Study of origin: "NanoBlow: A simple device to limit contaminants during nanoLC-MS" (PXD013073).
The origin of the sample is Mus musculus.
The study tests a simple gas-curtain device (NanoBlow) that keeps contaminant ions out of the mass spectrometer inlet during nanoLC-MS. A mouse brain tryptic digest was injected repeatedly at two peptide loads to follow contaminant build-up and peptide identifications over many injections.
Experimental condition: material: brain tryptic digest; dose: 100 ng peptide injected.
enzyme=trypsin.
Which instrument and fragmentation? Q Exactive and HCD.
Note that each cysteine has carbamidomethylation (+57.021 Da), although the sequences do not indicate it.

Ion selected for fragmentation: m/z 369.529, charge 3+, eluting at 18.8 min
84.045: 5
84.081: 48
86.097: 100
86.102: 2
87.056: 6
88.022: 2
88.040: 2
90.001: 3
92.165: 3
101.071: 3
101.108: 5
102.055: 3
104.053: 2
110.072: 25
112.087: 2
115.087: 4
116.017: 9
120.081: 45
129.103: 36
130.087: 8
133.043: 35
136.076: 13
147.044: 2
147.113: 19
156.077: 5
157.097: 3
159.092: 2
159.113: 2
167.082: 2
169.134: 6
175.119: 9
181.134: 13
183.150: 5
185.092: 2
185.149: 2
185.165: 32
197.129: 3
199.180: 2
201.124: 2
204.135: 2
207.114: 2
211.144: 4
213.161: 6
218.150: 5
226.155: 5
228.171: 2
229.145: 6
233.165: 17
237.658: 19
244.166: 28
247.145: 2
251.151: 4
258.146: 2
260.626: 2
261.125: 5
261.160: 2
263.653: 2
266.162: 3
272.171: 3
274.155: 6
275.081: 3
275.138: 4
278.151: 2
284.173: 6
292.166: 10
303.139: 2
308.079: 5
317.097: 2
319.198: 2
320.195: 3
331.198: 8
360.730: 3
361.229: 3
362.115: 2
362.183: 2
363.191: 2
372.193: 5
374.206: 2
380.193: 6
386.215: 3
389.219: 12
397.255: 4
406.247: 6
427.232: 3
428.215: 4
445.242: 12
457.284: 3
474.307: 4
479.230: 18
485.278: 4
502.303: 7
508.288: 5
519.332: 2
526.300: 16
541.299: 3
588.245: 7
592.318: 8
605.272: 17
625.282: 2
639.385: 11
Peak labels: 84.081 is immonium K-NH3 | 86.097 is immonium L/I | 87.056 is immonium N | 101.108 is a1 | 129.103 is y1-H2O | 130.087 is y1-NH3 | 133.043 is immonium C(cam) | 136.076 is immonium Y | 147.113 is y1 | 157.097 is y3-H2O(2+) | 226.155 is y2-H2O | 244.166 is y2 | 274.155 is b2-H2O | 275.138 is b2-NH3 | 292.166 is b2 | 303.139 is y5(2+) | 331.198 is y3 | 362.115 is internal CNS | 372.193 is b3-NH3 | 374.206 is internal YPI | 389.219 is b3 | 427.232 is y4-H2O | 428.215 is y4-NH3 | 445.242 is y4 | 474.307 is a4 | 485.278 is b4-NH3 | 502.303 is b4 | 588.245 is y5-NH3 | 605.272 is y5
Likeliest peptide: KYPICNSPK
Reliability: 99%
Formula: C49H79N13O14S; Monoisotopic mass: 1105.5590 Da; Explained intensity: 50%; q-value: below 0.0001; Protein's organism: Mus musculus; Measured neutral mass: 1105.565 Da; Stretches of unproven order: K1-Y2